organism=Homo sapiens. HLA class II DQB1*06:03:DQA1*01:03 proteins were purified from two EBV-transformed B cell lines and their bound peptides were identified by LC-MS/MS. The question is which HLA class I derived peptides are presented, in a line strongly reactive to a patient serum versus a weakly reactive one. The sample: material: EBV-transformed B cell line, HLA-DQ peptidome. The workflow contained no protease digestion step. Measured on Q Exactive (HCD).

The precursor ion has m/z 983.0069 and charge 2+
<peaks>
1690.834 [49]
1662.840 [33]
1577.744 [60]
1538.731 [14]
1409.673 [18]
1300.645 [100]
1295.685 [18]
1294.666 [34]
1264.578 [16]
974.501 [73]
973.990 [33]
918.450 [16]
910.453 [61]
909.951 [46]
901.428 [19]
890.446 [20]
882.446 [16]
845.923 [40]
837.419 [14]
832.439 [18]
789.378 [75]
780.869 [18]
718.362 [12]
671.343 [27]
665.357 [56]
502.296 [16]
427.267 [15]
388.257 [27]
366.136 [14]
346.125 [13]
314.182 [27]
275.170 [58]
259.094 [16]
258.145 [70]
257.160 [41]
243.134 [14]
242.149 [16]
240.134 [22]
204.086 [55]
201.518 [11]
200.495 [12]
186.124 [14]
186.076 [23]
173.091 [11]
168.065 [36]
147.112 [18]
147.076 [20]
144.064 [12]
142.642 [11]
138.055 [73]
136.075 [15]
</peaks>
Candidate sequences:
1. GKQLEDGRTLSDYNIQK: high, 99%
Mods: none
Molecular formula: C83H137N25O30
Monoisotopic mass: 1963.9963 Da
Measured neutral mass: 1963.999 Da
Stretches of unproven order: G1-K2, E5-D6, G7-D12
Ions assigned:
  136.075 imm. Y
  147.112 y1
  186.124 b2
  242.149 int. QL
  243.134 int. LE
  257.160 y2-H2O
  258.145 y2-NH3
  275.170 y2
  314.182 b3
  388.257 y3
  427.267 b4
  502.296 y4
  665.357 y5
  671.343 b6
  780.869 b14-NH3++
  789.378 b14++
  837.419 b15-NH3++
  845.923 b15++
  890.446 y15++
  901.428 b16-NH3++
  909.951 b16++
  910.453 b16++ iso1
  973.990 precursor-H2O++
  974.501 precursor-NH3++
  1294.666 y11
  1300.645 b12
  1538.731 y13
  1577.744 b14
  1662.840 a15
  1690.834 b15